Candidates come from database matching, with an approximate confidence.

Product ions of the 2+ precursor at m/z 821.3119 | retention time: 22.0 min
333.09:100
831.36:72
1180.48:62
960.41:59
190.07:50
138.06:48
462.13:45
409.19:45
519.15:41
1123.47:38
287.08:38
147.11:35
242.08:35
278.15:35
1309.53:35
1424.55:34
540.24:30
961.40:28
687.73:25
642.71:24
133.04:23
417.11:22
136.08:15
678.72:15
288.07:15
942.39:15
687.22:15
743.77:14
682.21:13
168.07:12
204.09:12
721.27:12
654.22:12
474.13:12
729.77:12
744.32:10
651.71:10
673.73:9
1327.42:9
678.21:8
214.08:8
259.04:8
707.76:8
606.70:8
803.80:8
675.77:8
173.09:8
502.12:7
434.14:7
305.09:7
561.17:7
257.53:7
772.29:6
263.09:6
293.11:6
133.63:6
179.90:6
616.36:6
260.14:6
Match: [Carbamidomethyl]-C[Carbamidomethyl]DEGYESGFMMMK
How sure: 90%
Modifications: carbamidomethylation on the N-terminus and carbamidomethylation on C1
Molecular formula: C67H100N16O24S4
Monoisotopic mass: 1640.5979 Da
Precursor mass error: +6.9 ppm
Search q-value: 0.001
Precursor neutral mass: 1640.609 Da
Labelled peaks:
333.09:100 (b2)
831.36:72 (y7)
1180.48:62 (y10)
960.41:59 (y8)
190.07:50 (a1)
138.06:48 (none)
462.13:45 (b3)
409.19:45 (y3)
519.15:41 (b4)
1123.47:38 (y9)
287.08:38 (none)
147.11:35 (y1)
242.08:35 (none)
278.15:35 (y2)
1309.53:35 (y11)
1424.55:34 (y12)
540.24:30 (y4)
961.40:28 (none)
687.73:25 (none)
642.71:24 (none)
133.04:23 (imm(C(cam)))
417.11:22 (none)
136.08:15 (imm(Y))
678.72:15 (none)
288.07:15 (none)
942.39:15 (y8-18)
687.22:15 (none)
743.77:14 (none)
682.21:13 (b5)
168.07:12 (none)
204.09:12 (none)
721.27:12 (none)
654.22:12 (a5)
474.13:12 (none)
729.77:12 (none)
744.32:10 (y6)
651.71:10 (none)
673.73:9 (none)
1327.42:9 (none)
678.21:8 (none)
214.08:8 (none)
259.04:8 (none)
707.76:8 (none)
606.70:8 (none)
803.80:8 (none)
675.77:8 (none)
173.09:8 (none)
502.12:7 (none)
434.14:7 (a3)
305.09:7 (a2)
561.17:7 (none)
257.53:7 (none)
772.29:6 (none)
263.09:6 (MM internal)
293.11:6 (YE internal)
133.63:6 (none)
179.90:6 (none)
616.36:6 (none)
260.14:6 (y2-18)

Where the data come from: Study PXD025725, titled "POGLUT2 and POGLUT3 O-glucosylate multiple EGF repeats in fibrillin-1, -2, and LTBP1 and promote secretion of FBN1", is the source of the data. The sample comes from Homo sapiens. Sample conditions: strain: HEK293T; material: recombinant protein purified from conditioned medium; genotype: wild type; protein: FBN1 N-terminal fragment. Proteolysis was carried out with trypsin. Instrument used: Q Exactive. Fragmentation used: HCD.